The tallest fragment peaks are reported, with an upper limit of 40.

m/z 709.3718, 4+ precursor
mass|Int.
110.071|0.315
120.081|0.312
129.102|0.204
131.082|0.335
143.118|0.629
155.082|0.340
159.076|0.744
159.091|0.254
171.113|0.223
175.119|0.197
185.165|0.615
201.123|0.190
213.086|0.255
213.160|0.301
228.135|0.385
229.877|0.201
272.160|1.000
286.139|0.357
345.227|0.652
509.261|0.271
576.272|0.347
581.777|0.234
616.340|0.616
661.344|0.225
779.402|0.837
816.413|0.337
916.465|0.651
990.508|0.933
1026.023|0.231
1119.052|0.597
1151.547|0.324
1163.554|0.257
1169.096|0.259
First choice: SAIVQVDAAPFKQWYLTHYGVDIGR (confidence 0.90)
PTMs: none; Formula: C132H196N34O36; Theoretical neutral mass: 2833.4551 Da; Mass error: +1.0 ppm; Share of listed intensity explained: 77%; Backbone bonds with an ion: 11 of 24; Precursor neutral mass: 2833.458 Da
Ion assignments: {"y1": 175.119, "y3": 345.227, "y6": 616.340, "y7": 779.402, "y8": 916.465, "y9++": 509.261, "y16++": 990.508, "y17++": 1026.023, "y19++": 1119.052, "b2": 159.076, "b3": 272.160, "a2": 131.082, "IG-CO internal": 143.118, "IG internal": 171.113, "IV-CO internal": 185.165, "IV internal": 213.160, "VQ internal": 228.135, "VDA internal": 286.139, "immonium H": 110.071, "immonium F": 120.081, "immonium W": 159.091}

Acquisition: Digest: trypsin. Spectra from Q Exactive.